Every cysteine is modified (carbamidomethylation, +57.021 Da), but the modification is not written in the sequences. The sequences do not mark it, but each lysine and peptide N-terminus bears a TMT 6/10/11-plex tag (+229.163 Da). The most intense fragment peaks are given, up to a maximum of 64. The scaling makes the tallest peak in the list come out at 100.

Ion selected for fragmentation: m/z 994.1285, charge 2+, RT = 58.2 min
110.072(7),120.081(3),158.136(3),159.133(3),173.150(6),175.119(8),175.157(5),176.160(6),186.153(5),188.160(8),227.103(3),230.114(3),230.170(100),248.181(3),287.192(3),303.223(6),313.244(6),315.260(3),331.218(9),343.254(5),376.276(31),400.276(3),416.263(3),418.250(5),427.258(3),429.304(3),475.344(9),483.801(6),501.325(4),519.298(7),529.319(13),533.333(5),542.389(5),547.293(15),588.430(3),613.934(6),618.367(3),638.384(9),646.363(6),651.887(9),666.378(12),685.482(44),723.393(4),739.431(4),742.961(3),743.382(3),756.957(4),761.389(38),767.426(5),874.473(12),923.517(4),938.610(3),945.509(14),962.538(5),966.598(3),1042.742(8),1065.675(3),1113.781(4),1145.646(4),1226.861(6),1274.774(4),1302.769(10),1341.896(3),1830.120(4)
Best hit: TSEVDLAKPLVK
Chance of being right: 0.99
Modifications: only the fixed ones
Matched intensity: 67%
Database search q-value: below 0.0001
Source protein: Programmed cell death 6-interacting protein (Pdcd6ip, Q9WU78)
Residues: 12-23
Protein's organism: Mus musculus
Observed mass: 1986.242 Da
Order taken from the database: none
Peak assignments: 230.170 = whole tag | 685.482 = y4 | 761.389 = b5 | 376.276 = y1 | 547.293 = b3 | 945.509 = b7 | 874.473 = b6 | 1302.769 = b8 | 331.218 = b1 | 475.344 = y2 | 651.887 = b8^2 | 1042.742 = y5 | 519.298 = a3 | 303.223 = a1 | 646.363 = b4 | 1226.861 = y7 | 613.934 = y7^2 | 418.250 = b2 | 542.389 = internal LAK | 756.957 = b10^2 | 1113.781 = y6 | 1274.774 = a8 | 743.382 = b5-H2O | 618.367 = a4 | 588.430 = y3 | 429.304 = internal AK | 1341.896 = y8

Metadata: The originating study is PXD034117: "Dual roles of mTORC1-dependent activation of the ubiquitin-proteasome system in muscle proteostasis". The sample originates from Mus musculus. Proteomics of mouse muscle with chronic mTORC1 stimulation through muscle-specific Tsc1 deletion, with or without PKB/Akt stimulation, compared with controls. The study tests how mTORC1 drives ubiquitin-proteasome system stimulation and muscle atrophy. Recorded for this sample: material: skeletal muscle. The enzyme used for digestion was trypsin. Instrument of acquisition: Q Exactive HF.